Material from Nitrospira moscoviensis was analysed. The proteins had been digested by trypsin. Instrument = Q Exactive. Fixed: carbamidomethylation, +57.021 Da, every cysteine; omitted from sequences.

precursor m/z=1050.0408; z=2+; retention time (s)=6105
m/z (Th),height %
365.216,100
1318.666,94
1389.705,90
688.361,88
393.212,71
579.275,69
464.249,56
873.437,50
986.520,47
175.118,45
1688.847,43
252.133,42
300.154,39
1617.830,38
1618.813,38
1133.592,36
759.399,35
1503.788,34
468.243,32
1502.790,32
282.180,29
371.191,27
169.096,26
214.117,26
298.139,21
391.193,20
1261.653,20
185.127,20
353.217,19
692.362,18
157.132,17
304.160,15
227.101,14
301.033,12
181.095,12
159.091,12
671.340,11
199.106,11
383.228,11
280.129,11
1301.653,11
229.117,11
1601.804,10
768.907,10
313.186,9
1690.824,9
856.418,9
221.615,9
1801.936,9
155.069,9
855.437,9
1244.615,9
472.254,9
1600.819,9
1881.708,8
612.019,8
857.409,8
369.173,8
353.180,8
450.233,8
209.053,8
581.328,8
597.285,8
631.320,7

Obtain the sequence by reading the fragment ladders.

Since the precursor at m/z 1050.0408 has charge 2+, its neutral mass is 2098.067 Da.

Take water plus a proton (19.018) as the start and read the y series from the C-terminus:
y1 175.118: +156.100 = R
y2 304.160: +129.042 = E
y3 391.193: +87.033 = S
y? 688.361: +297.168 = a stretch that the mass alone does not identify
y? 759.399: +71.038 = A
y? 873.437: +114.038 = N
y? 986.520: +113.083 = L/I
y? 1133.592: +147.072 = F
y? 1261.653: +128.061 = Q
y? 1318.666: +57.013 = G
y? 1389.705: +71.039 = A
y? 1502.790: +113.085 = L/I
y? 1617.830: +115.040 = D
y? 1688.847: +71.017 = A
y? 1801.936: +113.089 = L/I
Last y ion to whole peptide (MH+): 297.14 = a stretch that the mass alone does not identify

Starting from a proton (1.007), the b series reads from the N-terminus:
b2 227.101: +226.094 = a gap consistent with E + P
b3 298.139: +71.038 = A
b? 597.285: +299.146 = a gap consistent with L/I + W

Reading, N- to C-terminus: [226.094]ALADLAGQFLNA[297.168]SER (unresolved stretches are given as masses). Mass does not tell L from I, so L stands for either.

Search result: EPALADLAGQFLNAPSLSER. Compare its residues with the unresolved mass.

EP weighs 226.095, for the gap of 226.094.
PSL weighs 297.169, for the gap of 297.168.
Whole peptide: calculated 2098.069 Da, measured 2098.067.

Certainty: confident, 99%
Ions assigned:
AL-CO internal 157.13
PA internal 169.10
y1 175.12
AL internal 185.13
a2 199.11
b2 227.10
DL internal 229.12
b3-H2O 280.13
PAL internal 282.18
b3 298.14
LAD internal 300.15
y2 304.16
PALA internal 353.22
ALAD internal 371.19
y3 391.19
b4-H2O 393.21
b5-H2O 464.25
PALAD internal 468.24
b6-H2O 579.28
PALADL internal 581.33
b6 597.29
y11²⁺ 631.32
y6-NH3 671.34
y6 688.36
b7-H2O 692.36
y7 759.40
y8-H2O 855.44
y8-NH3 856.42
y8 873.44
y9 986.52
y10 1133.59
y11-NH3 1244.62
y11 1261.65
y12-NH3 1301.65
y12 1318.67
y13 1389.71
y14 1502.79
y14 M+1 1503.79
y15 1617.83
y16 1688.85
y17 1801.94